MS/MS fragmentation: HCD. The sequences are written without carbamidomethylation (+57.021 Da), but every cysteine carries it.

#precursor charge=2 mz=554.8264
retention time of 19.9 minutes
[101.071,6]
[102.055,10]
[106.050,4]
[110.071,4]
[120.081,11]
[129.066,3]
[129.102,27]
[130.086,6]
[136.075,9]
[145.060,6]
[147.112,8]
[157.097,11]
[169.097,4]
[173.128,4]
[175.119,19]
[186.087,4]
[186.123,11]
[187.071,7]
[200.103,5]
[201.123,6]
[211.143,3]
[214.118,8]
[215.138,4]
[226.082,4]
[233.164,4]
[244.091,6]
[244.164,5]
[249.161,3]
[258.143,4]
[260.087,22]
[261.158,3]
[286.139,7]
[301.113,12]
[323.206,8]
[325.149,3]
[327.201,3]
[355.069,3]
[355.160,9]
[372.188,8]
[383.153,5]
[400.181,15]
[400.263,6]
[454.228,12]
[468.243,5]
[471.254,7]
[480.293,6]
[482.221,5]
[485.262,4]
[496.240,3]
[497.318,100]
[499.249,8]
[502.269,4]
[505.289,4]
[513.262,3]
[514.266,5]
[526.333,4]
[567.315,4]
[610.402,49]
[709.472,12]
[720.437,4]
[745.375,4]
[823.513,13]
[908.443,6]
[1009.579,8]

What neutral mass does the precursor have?
1107.638 Da, i.e. (m/z − 1.00728) × 2.

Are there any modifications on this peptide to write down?
Modifications to report: none.

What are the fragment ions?
175.12	y1 +R
400.26	y3 +PK
497.32	y4 +P
610.40	y5 +L
709.47	y6 +V
823.51	y7 +N
1009.58	y9 +GE
505.29	y9^2
157.10	b2 +VG
286.14	b3 +E
400.18	b4 +N
499.25	b5 +V
480.29	y4-NH3
383.15	b4-NH3
482.22	b5-NH3
129.10	a2
258.14	a3
372.19	a4
471.25	a5
186.12	int NV-CO
187.07	int GE
211.14	int LP
214.12	int NV
226.08	int EN-H2O
244.09	int EN
301.11	int GEN
323.21	int PPK
327.20	int NVL
102.06	imm. E

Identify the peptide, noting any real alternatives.
VGENVLPPKR
Certainty: secure

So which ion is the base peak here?
The peak at m/z 497.318 is assigned to y4, which represents the last 4 residues (PPKR), charge 1+.

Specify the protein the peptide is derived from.
Protein PRRC2C (PRRC2C, Q9Y520), residues 1527 to 1536.